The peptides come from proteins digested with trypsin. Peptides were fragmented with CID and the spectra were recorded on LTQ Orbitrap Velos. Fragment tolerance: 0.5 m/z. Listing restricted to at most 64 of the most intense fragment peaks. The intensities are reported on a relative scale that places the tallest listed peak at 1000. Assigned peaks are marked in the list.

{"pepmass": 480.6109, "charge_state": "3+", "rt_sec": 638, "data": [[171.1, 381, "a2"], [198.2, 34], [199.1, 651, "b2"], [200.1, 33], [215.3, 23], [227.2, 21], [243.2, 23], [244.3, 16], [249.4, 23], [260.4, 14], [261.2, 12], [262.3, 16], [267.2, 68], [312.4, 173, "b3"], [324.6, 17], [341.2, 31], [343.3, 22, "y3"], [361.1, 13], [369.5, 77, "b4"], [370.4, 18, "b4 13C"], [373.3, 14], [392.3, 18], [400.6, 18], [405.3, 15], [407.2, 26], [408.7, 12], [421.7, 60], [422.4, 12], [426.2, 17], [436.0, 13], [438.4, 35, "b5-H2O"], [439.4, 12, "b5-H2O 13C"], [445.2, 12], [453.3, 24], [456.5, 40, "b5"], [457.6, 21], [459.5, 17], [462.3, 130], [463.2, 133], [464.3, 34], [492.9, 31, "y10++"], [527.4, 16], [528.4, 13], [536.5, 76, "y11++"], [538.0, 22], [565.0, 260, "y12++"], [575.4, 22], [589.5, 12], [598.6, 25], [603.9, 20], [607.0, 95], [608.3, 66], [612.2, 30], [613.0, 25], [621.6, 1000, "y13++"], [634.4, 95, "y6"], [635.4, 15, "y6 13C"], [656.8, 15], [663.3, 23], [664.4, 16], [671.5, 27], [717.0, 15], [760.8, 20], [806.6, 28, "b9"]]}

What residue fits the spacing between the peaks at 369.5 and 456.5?
gap=87.0; residue=serine (S); residue mass=87.0

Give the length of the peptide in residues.
15 residues in total.

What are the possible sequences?
1) VVLGSAAAHPPPPAR (prob. 0.99)

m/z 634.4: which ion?
It is y6 at m/z 634.4: the last 6 residues (PPPPAR), charge 1+.

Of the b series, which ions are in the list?
b2, b3, b4, b5 and b9.

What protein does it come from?
Agenet-like domain-containing protein (A0A8R2LVM1), residues 387 to 401; the same sequence is also encoded elsewhere (other genes: 5).